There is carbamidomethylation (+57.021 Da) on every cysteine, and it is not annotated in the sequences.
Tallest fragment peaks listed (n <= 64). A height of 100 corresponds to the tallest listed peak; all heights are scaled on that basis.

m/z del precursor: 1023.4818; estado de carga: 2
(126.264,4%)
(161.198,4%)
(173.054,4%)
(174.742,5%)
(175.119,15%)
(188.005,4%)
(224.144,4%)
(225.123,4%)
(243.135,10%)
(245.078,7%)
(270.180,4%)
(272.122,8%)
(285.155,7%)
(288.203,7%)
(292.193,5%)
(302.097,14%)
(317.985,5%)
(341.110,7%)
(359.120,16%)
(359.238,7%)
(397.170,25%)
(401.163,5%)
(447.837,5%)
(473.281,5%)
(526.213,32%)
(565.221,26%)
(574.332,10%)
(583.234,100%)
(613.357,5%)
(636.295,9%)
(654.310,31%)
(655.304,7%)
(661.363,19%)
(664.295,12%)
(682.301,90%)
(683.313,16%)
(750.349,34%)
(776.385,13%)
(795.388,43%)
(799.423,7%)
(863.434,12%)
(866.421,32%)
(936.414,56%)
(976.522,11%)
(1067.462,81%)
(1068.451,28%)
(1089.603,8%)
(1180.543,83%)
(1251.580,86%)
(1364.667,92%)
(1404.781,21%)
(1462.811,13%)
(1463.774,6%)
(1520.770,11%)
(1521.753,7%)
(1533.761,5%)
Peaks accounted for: {"y1": 175.119, "y2": 288.203, "y3": 359.238, "y4": 473.281, "y5": 574.332, "y6": 661.363, "y7": 776.385, "y8": 936.414, "y9": 1067.462, "y10": 1180.543, "y11": 1251.580, "y12": 1364.667, "y14": 1520.770, "b2": 225.123, "b4": 397.170, "b5": 526.213, "b6": 583.234, "b7": 682.301, "b8": 795.388, "b9": 866.421, "b6-H2O": 565.221, "b7-H2O": 664.295, "a7": 654.310, "int GD": 173.054, "int DE": 245.078, "int GVL": 270.180, "int GDE": 302.097, "int GDEG": 359.120, "int DEGV": 401.163}
What it could be:
1. (pyro)-QLGDEGVLALMCDSTNALR (99%)
Mods: cyclisation to pyroglutamate on the N-terminus | Chemical formula: C84H140N24O31S2 | Theoretical neutral mass: 2044.9558 Da | Mass error: -3.3 ppm | Backbone bonds with an ion: 16 of 18 | Order not shown by the fragments: Q1-L2, G3-D4

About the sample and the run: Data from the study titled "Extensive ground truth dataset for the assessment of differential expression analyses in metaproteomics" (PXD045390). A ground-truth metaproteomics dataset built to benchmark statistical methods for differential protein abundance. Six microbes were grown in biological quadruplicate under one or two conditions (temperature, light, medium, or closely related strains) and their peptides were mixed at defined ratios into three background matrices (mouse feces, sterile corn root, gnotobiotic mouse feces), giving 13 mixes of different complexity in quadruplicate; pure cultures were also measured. Protease: trypsin. MS/MS on Orbitrap Exploris 480, fragmentation by HCD.